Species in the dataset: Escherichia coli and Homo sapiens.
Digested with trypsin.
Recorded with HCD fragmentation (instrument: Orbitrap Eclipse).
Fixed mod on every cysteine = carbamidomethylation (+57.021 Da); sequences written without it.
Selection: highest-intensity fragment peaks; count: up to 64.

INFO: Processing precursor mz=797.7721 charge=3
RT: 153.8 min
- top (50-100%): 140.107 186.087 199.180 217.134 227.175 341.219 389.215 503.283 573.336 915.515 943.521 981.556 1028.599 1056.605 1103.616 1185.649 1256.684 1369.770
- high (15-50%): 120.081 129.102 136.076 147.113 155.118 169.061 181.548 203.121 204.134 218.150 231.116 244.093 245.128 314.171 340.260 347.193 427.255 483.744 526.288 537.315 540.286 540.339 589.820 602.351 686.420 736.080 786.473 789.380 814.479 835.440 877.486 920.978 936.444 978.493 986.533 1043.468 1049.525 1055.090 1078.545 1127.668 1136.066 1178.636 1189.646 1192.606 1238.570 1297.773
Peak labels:
120.08: imm F
129.10: y1-H2O
147.11: y1
169.06: b2-NH3
186.09: b2
218.15: y2
341.22: int(K[+56.0262]VG)
347.19: y3
427.26: int(LEK[+56.0262])
503.28: y5
602.35: y6
736.08: y21 3+
786.47: y7
915.52: y8
981.56: y19 2+
1028.60: y9
1055.09: y20 2+
1103.62: y21 2+
1127.67: y10
1297.77: y12
Call: ANPFGGASHAK[+56.0262]GIVLEK[+56.0262]VGVEAK [high]
Mass error: -0.6 ppm | Matched intensity: 34% | Bond coverage: 13 of 22 | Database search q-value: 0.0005 | Neutral mass: 2390.294 Da